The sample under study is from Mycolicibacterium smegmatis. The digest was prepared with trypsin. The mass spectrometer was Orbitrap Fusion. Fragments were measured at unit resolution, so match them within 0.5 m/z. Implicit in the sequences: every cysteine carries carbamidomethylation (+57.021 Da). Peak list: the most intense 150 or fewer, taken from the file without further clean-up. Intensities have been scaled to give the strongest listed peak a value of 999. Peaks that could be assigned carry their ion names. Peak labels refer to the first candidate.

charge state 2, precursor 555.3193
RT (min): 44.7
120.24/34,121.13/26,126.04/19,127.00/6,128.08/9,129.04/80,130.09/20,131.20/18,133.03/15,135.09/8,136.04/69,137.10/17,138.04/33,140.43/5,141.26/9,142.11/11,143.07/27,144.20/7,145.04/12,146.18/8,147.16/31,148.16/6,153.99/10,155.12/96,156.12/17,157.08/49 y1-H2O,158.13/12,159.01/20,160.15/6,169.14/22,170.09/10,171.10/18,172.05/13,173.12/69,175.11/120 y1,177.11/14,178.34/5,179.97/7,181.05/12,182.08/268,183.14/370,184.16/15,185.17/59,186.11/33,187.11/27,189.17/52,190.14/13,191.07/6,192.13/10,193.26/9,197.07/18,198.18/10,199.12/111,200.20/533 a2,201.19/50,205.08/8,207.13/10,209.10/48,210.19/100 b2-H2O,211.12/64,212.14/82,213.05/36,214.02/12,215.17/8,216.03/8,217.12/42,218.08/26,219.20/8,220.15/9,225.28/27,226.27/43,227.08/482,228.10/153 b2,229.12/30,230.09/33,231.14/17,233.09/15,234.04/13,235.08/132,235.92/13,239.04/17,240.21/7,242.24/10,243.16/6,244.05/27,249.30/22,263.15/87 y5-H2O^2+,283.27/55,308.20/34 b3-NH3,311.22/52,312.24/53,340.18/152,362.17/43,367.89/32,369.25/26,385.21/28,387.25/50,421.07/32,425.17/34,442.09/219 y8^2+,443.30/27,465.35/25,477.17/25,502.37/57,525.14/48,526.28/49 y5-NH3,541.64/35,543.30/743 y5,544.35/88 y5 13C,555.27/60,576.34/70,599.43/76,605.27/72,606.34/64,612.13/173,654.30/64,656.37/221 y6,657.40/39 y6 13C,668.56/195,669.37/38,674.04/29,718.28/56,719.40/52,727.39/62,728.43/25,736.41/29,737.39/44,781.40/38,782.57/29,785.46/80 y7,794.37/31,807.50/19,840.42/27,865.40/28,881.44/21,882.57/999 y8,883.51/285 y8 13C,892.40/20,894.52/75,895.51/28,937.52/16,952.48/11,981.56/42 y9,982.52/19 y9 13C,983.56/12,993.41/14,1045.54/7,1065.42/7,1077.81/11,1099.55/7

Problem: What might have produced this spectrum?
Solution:
1. QVPEIPVATR - secure